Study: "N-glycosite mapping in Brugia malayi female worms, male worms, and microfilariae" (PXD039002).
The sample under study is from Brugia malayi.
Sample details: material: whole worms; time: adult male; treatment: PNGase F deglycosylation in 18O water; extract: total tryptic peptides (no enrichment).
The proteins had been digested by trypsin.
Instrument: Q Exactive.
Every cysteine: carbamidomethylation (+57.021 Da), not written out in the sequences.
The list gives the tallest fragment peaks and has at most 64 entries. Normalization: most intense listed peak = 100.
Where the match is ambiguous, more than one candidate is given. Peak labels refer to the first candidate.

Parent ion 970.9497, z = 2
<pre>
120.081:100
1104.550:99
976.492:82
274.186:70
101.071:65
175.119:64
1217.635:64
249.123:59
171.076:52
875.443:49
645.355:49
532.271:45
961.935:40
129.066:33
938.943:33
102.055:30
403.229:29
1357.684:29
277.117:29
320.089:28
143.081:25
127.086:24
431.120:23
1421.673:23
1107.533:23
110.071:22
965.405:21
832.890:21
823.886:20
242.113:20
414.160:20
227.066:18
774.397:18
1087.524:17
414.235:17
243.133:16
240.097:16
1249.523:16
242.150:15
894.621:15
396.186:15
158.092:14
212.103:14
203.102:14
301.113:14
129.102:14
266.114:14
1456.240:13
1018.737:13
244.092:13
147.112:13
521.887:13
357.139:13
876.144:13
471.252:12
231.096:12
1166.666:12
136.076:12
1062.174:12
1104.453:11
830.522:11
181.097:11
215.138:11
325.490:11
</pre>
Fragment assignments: 175.119: y1+, 274.186: y2+, 403.229: y3+, 532.271: y4+, 645.355: y5+, 774.397: y6+, 875.443: y7+, 976.492: y8+, 1104.550: y9+, 1217.635: y10+, 832.890: y14++, 277.117: b2+, 965.405: b8+, 158.092: y1-NH3+, 1087.524: y9-NH3+, 1357.684: y12-CH4SO+, 823.886: y14-H2O++, 249.123: a2+, 938.943: p-CH4SO++, 961.935: p-H2O++, 203.102: internal TT, 215.138: internal EL-CO, 231.096: internal TE, 242.150: internal LQ, 243.133: internal EL, 244.092: internal QD, 301.113: internal QDG, 320.089: internal DGM(ox), 101.071: immonium Q, 102.055: immonium E, 120.081: immonium F
Proposed peptides:
- FEQDGM(ox)LQTTELEEVR | very strong, 99%
Formula: C81H129N21O32S | Calculated mass: 1939.8833 Da | Precursor mass error: +0.8 ppm | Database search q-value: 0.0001